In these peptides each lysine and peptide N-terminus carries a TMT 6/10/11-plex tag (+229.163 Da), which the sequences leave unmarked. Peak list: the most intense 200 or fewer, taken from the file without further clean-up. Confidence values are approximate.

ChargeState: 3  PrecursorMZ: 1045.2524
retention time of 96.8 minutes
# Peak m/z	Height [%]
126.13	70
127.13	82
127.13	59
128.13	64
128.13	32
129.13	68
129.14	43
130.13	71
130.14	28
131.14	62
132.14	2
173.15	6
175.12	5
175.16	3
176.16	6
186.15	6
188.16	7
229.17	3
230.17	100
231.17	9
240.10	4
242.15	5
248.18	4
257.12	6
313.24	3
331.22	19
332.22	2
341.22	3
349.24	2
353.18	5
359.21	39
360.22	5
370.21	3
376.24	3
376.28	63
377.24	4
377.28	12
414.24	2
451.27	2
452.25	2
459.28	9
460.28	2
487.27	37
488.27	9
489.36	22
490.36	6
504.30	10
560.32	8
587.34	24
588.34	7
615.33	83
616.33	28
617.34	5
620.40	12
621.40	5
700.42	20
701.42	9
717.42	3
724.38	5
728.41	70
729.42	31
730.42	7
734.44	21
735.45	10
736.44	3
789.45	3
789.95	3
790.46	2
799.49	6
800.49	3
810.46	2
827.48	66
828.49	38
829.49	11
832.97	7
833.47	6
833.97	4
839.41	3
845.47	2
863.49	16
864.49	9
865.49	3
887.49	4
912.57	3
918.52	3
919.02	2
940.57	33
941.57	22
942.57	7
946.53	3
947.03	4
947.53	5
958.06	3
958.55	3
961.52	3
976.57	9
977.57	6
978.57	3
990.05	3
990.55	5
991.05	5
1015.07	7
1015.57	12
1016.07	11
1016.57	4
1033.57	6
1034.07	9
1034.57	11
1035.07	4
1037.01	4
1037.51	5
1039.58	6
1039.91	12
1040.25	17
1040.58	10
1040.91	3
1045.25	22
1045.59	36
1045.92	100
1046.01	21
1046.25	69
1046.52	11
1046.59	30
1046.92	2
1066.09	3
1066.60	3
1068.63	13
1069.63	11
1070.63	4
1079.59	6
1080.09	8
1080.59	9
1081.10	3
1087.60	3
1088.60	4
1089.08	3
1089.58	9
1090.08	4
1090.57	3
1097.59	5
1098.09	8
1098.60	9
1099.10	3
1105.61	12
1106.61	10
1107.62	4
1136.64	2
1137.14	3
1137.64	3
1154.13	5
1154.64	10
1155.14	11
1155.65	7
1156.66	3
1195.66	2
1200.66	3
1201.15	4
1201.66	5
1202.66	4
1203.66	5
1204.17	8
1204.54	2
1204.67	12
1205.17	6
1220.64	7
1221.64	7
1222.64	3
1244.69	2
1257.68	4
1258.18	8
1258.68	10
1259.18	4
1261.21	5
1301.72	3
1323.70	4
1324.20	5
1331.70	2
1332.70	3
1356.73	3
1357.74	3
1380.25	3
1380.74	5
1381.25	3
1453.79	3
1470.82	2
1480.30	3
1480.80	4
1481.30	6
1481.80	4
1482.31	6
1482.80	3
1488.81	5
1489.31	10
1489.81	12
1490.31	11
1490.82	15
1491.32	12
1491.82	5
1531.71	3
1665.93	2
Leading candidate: EQQIVIQSSGGLSKDEIENMIK (99%)
Precursor mass error: +1.4 ppm
Explained intensity: 85%
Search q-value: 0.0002
Protein: Heat shock 70 kDa protein cognate 5 (Hsc70-5, P29845)
Protein positions: 542-563
Organism: Drosophila melanogaster
Precursor neutral mass: 3132.735 Da
Peaks accounted for: {"126.13": "reporter", "127.13": "reporter", "127.13": "reporter", "128.13": "reporter", "128.13": "reporter", "129.13": "reporter", "129.14": "reporter", "130.13": "reporter", "130.14": "reporter", "131.14": "reporter", "132.14": "reporter M+1", "230.17": "whole tag", "231.17": "whole tag M+1", "242.15": "int. QI", "257.12": "int. QQ", "331.22": "a1", "332.22": "a1 M+1", "341.22": "int. QIV", "359.21": "b1", "360.22": "b1 M+1", "370.21": "int. QQI", "376.28": "y1", "377.28": "y1 M+1", "459.28": "a2", "460.28": "a2 M+1", "487.27": "b2", "488.27": "b2 M+1", "489.36": "y2", "490.36": "y2 M+1", "587.34": "a3", "588.34": "a3 M+1", "615.33": "b3", "616.33": "b3 M+1", "617.34": "b3 M+2", "620.40": "y3", "621.40": "y3 M+1", "700.42": "a4", "701.42": "a4 M+1", "717.42": "y4-NH3", "728.41": "b4", "729.42": "b4 M+1", "730.42": "b4 M+2", "734.44": "y4", "735.45": "y4 M+1", "736.44": "y4 M+2", "789.45": "y9++", "789.95": "y9++ M+1", "790.46": "y9++ M+2", "799.49": "a5", "800.49": "a5 M+1", "810.46": "b5-NH3", "827.48": "b5", "828.49": "b5 M+1", "829.49": "b5 M+2", "832.97": "y10++", "833.47": "y10++ M+1", "833.97": "y10++ M+2", "845.47": "y5-H2O", "863.49": "y5", "864.49": "y5 M+1", "865.49": "y5 M+2", "912.57": "a6", "940.57": "b6", "941.57": "b6 M+1", "942.57": "b6 M+2", "946.53": "y13++", "947.03": "y13++ M+1", "947.53": "y13++ M+2", "976.57": "y6", "977.57": "y6 M+1", "978.57": "y6 M+2", "990.05": "y14++", "990.55": "y14++ M+1", "991.05": "y14++ M+2", "1015.07": "b15++", "1015.57": "b15++ M+1", "1016.07": "b15++ M+2", "1016.57": "b15++ M+3", "1033.57": "y15++", "1034.07": "y15++ M+1", "1034.57": "y15++ M+2", "1035.07": "y15++ M+3", "1039.58": "precursor-NH3+++", "1039.91": "precursor-NH3+++ M+1", "1040.25": "precursor-NH3+++ M+2", "1040.58": "precursor-NH3+++ M+3", "1045.25": "precursor+++", "1045.59": "precursor+++ M+1", "1045.92": "precursor+++ M+2", "1046.25": "precursor+++ M+3", "1068.63": "b7", "1069.63": "b7 M+1", "1070.63": "b7 M+2", "1079.59": "b16++", "1080.09": "b16++ M+1", "1080.59": "b16++ M+2", "1081.10": "b16++ M+3", "1087.60": "y7-H2O", "1088.60": "y7-H2O M+1", "1089.08": "y16-NH3++", "1089.58": "y16-NH3++ M+1", "1090.08": "y16-NH3++ M+2", "1097.59": "y16++", "1098.09": "y16++ M+1", "1098.60": "y16++ M+2", "1099.10": "y16++ M+3", "1105.61": "y7", "1106.61": "y7 M+1", "1107.62": "y7 M+2", "1154.13": "y17++", "1154.64": "y17++ M+1", "1155.14": "y17++ M+2", "1200.66": "b18++", "1201.15": "b18++ M+1", "1201.66": "b18++ M+2", "1203.66": "y18++", "1204.17": "y18++ M+1", "1204.67": "y18++ M+2", "1205.17": "y18++ M+3", "1220.64": "y8", "1221.64": "y8 M+1", "1222.64": "y8 M+2", "1257.68": "b19++", "1258.18": "b19++ M+1", "1258.68": "b19++ M+2", "1259.18": "b19++ M+3", "1356.73": "b11", "1357.74": "b11 M+1"}

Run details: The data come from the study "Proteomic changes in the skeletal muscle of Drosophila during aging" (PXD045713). The sample was taken from Drosophila melanogaster. Recorded for this sample: run type: fraction series; strain: w1118; material: thorax (skeletal muscle), male; mixed conditions: age 1 week and 8 weeks; fraction: 15. Protease: trypsin. Run on Orbitrap Fusion, fragmented with HCD.